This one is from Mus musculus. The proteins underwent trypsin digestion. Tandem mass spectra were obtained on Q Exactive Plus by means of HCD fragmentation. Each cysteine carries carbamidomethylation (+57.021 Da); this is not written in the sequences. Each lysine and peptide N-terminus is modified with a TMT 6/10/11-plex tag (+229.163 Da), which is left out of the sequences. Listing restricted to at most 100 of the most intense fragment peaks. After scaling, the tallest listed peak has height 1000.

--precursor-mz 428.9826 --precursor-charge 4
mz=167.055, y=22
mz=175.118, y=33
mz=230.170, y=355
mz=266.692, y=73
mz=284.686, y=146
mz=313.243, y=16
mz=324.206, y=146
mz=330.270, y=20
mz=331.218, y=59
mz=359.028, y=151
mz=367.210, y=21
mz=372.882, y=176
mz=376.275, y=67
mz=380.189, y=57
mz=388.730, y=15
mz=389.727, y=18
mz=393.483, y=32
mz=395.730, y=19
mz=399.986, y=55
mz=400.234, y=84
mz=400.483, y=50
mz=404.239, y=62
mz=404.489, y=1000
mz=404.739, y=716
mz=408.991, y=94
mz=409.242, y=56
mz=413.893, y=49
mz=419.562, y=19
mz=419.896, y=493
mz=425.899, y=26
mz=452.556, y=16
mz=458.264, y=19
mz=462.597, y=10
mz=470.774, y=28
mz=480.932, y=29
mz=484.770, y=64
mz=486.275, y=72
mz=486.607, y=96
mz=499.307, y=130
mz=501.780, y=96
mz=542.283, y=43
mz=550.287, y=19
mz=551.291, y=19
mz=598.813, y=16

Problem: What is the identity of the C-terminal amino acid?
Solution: Lysine (K)

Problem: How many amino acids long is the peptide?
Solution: 10 residues.

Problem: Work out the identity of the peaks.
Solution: 376.275 (y1) | 266.692 (y2++) | 324.206 (y3++) | 388.730 (y4++) | 372.882 (y7+++) | 331.218 (b1) | 458.264 (y5-NH3++) | 501.780 (y6-NH3++) | 499.307 (b3-H3PO4) | 484.770 (b7-H3PO4++) | 542.283 (b8-H3PO4++) | 404.489 (precursor-H3PO4++++) | 230.170 (cleaved tag) | 404.739 (precursor-H3PO4++++ iso1)

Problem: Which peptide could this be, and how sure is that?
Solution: TVS(ph)PSREDRK
Assignment confidence: 95%

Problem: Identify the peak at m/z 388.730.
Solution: That peak, m/z 388.730, is y4++: the last 4 residues (EDRK), charge 2+.

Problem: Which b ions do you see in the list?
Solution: b1.